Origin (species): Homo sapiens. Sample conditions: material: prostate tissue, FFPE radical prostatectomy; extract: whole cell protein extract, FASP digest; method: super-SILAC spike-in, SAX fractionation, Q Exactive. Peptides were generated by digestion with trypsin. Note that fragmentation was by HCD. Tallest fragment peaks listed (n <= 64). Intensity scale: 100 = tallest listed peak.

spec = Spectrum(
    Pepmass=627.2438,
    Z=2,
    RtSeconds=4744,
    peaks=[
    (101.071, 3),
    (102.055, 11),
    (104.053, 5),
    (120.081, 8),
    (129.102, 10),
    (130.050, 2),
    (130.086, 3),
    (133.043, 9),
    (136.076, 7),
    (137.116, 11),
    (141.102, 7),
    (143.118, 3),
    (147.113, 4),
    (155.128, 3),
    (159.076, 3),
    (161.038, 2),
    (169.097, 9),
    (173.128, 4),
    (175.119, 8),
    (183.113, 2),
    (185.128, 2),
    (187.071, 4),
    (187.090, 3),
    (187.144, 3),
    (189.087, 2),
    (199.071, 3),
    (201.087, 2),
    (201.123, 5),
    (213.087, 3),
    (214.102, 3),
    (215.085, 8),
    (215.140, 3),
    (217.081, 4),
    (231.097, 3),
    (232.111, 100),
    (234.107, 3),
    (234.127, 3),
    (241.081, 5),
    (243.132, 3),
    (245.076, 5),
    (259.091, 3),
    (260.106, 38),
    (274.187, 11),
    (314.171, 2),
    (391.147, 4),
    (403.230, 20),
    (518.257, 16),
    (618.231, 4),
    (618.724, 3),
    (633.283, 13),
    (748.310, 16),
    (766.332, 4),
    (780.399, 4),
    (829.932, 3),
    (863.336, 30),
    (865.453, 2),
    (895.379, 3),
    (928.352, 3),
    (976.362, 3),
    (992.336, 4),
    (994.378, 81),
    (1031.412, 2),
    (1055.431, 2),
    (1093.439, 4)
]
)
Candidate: C[Carbamidomethyl]VMDDDN[Deamidated]EVR
Estimated probability: 99%
Other candidates: none found
Modifications: carbamidomethylation on C1 and deamidation on N7 | Theoretical neutral mass: 1252.4700 Da | Precursor error: +2.4 ppm | Intensity explained: 69% | Bonds covered: 9 of 9 | Organism: Homo sapiens | Precursor neutral mass: 1252.473 Da | Order taken from the database: none
Matched peaks:
immonium E 102.055
immonium M 104.053
a1 133.043
y1 175.119
N[Deamidated]E-CO internal 217.081
a2 232.111
N[Deamidated]E internal 245.076
b2 260.106
y2 274.187
b3 391.147
y3 403.230
y4 518.257
precursor-H2O 2+ 618.231
precursor-NH3 2+ 618.724
y5 633.283
y6 748.310
y7 863.336
y8-H2O 976.362
y8 994.378
y9 1093.439